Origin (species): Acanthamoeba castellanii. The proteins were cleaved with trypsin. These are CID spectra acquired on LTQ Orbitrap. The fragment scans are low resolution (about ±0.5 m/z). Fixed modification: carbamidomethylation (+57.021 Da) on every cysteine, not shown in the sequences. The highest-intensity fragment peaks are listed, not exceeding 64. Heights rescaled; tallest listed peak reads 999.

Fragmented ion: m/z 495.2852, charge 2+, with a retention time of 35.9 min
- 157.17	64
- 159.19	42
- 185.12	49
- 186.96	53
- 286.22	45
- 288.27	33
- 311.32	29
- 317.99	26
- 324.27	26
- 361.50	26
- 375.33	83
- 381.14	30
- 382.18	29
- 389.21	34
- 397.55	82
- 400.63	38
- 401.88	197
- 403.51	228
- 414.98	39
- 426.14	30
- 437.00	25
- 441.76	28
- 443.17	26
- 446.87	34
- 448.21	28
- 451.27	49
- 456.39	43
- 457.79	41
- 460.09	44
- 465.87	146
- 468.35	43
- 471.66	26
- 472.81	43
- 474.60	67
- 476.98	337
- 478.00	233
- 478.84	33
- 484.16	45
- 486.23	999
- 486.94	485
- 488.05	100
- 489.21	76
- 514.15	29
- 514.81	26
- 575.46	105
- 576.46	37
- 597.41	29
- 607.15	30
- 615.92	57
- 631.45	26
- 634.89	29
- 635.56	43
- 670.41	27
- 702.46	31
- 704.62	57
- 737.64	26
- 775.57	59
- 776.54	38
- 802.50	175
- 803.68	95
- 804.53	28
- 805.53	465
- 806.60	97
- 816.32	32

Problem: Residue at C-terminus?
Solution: Arginine (R)

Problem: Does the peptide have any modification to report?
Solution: Modifications to report: none.

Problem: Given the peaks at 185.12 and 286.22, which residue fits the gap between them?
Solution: The interval measures 101.10 and matches threonine (T), residue mass 101.05.

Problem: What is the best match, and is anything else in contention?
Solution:
- AITESLSLR (prob. 99%)

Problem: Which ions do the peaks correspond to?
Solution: {"185.12": "b2", "286.22": "b3", "375.33": "y3", "403.51": "y7²⁺", "486.23": "precursor-H2O²⁺", "575.46": "y5", "576.46": "y5 13C", "597.41": "b6-H2O", "702.46": "b7", "704.62": "y6", "805.53": "y7", "806.60": "y7 13C"}

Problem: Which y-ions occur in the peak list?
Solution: y3, y5, y6 and y7.

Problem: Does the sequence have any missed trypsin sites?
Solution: None present.

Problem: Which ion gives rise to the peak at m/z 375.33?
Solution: The ion at m/z 375.33 is y3, corresponding to the last 3 residues (SLR), charge 1+.

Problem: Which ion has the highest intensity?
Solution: m/z: 486.23 | Ion: precursor-H2O²⁺ | Description: the whole peptide after loss of water